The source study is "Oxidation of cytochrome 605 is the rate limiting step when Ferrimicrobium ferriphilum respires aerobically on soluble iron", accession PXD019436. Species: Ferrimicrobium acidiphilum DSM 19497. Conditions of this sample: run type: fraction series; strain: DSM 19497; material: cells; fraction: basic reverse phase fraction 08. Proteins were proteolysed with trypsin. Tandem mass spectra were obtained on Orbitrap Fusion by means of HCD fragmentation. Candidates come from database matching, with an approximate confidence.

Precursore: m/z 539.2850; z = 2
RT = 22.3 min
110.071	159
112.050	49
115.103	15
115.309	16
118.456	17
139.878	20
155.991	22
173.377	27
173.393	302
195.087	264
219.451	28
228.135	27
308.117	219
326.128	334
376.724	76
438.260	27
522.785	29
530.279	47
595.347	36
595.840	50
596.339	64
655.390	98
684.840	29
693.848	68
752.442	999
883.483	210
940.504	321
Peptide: HGMPPGVNLR
Probability correct: 90%
Modified residues: none; Chemical formula: C46H76N16O12S; Cleavages seen: 4 of 9; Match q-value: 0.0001; Source protein: Transport permease protein (ybhR, A0A0D8FQ00); Residues: 76-85; Measured neutral mass: 1076.555 Da; Stretches of unproven order: P5-R10
What each peak is: 752.44 is y7, 326.13 is b3, 940.50 is y9, 195.09 is b2, 308.12 is b3-H2O, 883.48 is y8, 110.07 is Imm-H, 655.39 is y6, 376.72 is y7²⁺, 530.28 is precursor-H2O²⁺, 228.14 is int(NL)